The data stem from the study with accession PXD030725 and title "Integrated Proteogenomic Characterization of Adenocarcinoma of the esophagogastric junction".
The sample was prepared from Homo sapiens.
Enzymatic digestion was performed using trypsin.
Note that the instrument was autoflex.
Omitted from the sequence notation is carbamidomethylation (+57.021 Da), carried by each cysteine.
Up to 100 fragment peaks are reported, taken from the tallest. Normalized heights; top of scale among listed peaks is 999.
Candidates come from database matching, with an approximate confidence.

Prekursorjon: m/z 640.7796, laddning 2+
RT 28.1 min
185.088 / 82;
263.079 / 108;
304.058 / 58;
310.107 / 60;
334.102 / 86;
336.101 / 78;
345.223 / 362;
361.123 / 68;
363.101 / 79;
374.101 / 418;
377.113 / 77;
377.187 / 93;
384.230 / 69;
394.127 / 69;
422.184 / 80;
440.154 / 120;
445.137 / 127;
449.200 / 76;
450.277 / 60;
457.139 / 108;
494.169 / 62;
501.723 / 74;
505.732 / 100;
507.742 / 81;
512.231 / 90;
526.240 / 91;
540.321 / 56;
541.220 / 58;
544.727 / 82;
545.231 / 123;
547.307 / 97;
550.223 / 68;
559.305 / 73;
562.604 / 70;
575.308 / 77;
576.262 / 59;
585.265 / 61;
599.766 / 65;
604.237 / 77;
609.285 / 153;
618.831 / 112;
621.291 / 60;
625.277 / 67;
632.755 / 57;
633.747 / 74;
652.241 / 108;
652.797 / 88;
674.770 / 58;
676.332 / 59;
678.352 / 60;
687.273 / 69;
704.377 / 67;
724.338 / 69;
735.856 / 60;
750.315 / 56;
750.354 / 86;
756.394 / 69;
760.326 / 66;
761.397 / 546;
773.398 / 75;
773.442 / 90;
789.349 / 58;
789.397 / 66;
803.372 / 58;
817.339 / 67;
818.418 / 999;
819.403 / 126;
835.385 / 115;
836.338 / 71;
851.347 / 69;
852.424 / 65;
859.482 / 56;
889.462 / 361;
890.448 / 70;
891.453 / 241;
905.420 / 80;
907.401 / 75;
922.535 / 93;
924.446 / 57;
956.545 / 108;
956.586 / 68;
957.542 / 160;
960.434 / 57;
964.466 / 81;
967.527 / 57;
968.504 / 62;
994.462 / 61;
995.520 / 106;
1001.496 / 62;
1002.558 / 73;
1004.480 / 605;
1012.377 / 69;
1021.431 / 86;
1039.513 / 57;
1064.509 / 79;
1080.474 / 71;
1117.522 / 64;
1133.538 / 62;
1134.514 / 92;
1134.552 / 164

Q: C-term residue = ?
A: Arginine (R).

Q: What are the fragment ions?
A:
| m/z | ion |
|---|---|
| 818.418 | y8 |
| 1004.480 | y10 |
| 761.397 | y7 |
| 374.101 | b3-H2O |
| 345.223 | y3 |
| 889.462 | y9 |
| 445.137 | b4-H2O |
| 704.377 | y6 |
| 576.262 | y11(2+) |

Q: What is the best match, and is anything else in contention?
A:
1. EM(ox)DAGGDMIAVR | 0.99

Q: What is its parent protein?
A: Gasdermin-B (GSDMB, Q8TAX9), residues 15 to 26.

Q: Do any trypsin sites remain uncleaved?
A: Missed sites: 0.